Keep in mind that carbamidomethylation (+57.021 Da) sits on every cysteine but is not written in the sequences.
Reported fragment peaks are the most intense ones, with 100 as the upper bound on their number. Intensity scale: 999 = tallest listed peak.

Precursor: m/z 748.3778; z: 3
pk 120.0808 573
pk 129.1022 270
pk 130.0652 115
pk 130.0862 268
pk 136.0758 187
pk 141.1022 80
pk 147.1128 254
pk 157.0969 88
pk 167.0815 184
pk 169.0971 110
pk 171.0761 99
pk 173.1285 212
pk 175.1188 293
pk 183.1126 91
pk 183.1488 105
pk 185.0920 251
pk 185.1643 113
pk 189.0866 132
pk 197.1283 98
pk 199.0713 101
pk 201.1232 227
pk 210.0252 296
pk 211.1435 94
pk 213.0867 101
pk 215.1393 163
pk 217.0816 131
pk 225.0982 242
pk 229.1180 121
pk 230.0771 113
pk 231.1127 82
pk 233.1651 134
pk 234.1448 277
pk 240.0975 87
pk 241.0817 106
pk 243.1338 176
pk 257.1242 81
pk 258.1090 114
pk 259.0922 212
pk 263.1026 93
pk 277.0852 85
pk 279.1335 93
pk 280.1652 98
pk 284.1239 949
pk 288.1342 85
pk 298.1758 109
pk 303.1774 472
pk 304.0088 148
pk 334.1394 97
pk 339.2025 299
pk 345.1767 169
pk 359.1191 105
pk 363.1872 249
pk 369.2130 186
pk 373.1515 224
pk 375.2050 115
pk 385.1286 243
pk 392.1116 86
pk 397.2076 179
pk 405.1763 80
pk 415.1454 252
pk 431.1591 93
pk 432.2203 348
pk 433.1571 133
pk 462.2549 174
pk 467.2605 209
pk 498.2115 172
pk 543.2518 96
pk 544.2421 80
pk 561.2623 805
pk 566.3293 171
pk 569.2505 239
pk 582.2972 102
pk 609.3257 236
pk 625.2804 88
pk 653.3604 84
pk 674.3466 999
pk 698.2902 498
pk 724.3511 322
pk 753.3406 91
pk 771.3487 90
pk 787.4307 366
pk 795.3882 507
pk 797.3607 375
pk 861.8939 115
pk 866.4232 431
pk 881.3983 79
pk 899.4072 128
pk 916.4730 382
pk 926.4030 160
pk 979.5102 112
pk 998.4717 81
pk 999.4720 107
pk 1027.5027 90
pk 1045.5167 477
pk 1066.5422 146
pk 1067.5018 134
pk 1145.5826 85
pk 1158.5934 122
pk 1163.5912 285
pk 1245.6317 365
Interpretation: ESDTPLQQVSIEEILEEQR, 99%
PTMs: none
Elemental formula: C94H155N25O38
Explained intensity: 34%
Cleavages seen: 14 of 18
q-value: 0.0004
Labelled peaks:
ion	m/z
y1	175.1188
y2	303.1774
y3	432.2203
y4	561.2623
y5	674.3466
y6	787.4307
y7	916.4730
y8	1045.5167
y9	1158.5934
y10	1245.6317
b2	217.0816
b4	433.1571
b7	771.3487
b8	899.4072
b9	998.4717
y4-H2O	543.2518
y8-H2O	1027.5027
b2-H2O	199.0713
b4-H2O	415.1454
b6-H2O	625.2804
b7-H2O	753.3406
b8-H2O	881.3983
b10-H2O	1067.5018
a2	189.0866
internal PLQ	339.2025
internal PLQQ	467.2605
internal PLQQV	566.3293
internal PLQQVS	653.3604

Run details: Taxonomy: Homo sapiens. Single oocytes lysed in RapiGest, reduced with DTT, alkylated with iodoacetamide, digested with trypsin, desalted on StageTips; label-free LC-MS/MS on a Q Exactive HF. Recorded for this sample: material: oocyte (single cell); time: metaphase II; treatment: in vitro maturation. Digested with trypsin. How were the spectra acquired? On Q Exactive HF, using HCD.